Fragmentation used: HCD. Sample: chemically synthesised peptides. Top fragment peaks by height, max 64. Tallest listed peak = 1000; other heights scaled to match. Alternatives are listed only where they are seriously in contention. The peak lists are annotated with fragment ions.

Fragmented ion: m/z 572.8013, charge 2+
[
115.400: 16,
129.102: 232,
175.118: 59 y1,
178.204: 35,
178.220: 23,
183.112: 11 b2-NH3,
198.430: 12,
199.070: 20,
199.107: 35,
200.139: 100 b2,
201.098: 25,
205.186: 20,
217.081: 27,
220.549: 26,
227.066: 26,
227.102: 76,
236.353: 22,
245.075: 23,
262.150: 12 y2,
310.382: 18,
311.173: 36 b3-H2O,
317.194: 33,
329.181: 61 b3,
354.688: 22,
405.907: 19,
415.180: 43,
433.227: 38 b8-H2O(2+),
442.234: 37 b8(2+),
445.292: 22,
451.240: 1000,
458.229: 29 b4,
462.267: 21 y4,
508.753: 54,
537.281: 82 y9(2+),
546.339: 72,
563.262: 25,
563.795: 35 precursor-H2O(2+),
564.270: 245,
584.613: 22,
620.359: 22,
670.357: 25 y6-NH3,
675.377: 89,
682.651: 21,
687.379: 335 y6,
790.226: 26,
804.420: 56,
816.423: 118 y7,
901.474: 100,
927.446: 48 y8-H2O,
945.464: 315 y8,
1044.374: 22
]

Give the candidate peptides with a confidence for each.
#1 AKEEPQSISR 0.99
Another precursor seems to contribute: EDPEETKAAR [z=2] - b2 245.075, y3 317.194, y5 546.339, y6 675.377, y7 804.420, y8 901.474